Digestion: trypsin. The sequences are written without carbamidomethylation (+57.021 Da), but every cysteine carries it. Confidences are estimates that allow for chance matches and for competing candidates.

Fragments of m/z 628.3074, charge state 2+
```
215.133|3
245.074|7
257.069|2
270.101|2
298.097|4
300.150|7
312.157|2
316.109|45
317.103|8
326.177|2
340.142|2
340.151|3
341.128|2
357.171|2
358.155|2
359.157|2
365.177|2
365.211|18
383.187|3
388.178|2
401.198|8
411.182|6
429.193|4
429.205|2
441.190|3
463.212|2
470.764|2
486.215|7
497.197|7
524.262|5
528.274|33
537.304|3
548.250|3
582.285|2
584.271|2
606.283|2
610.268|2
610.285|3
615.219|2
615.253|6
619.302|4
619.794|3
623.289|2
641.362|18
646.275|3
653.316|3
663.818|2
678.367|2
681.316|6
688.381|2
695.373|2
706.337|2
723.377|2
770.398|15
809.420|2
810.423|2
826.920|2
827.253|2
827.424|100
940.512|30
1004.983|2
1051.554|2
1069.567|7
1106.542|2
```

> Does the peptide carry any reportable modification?
The answer is no.

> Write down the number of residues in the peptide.
11 residues long.

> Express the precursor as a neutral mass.
Subtract 1.00728 from the m/z and multiply the result by 2: 1254.600 Da.

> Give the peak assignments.
365.211 y3 | 528.274 y4 | 641.362 y5 | 770.398 y6 | 827.424 y7 | 940.512 y8 | 470.764 y8(2+) | 1069.567 y9 | 316.109 b3 | 429.193 b4 | 486.215 b5 | 615.253 b6 | 809.420 y7-H2O | 1051.554 y9-H2O | 584.271 y10-NH3(2+) | 298.097 b3-H2O | 411.182 b4-H2O | 401.198 a4 | 619.302 prec-H2O(2+) | 619.794 prec-NH3(2+) | 245.074 internal-DE | 300.150 internal-ELG | 358.155 internal-DEL | 463.212 internal-GEIY

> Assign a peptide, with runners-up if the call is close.
- ADELGEIYFAK (99%)

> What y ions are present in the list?
y3, y4, y5, y6, y7, y8 and y9.